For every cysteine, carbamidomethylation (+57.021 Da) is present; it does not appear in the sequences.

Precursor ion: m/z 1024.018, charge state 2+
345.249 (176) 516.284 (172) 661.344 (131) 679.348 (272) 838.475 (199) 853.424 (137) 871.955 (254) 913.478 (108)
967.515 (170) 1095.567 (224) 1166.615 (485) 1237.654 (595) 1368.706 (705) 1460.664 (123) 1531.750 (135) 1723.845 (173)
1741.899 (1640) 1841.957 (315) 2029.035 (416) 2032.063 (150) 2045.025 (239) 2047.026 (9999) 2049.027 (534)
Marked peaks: [(2047.026, "precursor"), (1741.899, "y15"), (1368.706, "y12"), (1237.654, "y11"), (1166.615, "y10"), (679.348, "b6"), (1095.567, "y9"), (838.475, "y7"), (345.249, "y3"), (516.284, "b5"), (967.515, "y8"), (1531.750, "y13"), (661.344, "b6-H2O"), (1460.664, "b13"), (913.478, "y16-NH3++")]
Top candidate: GFTPLYMAAQENHLEVVK (confident)
PTMs: none
Matched intensity: 87%
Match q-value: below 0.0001
Neutral mass: 2046.021 Da

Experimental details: The sample comes from Homo sapiens. Proteolysis: trypsin. The peptides were measured on maXis.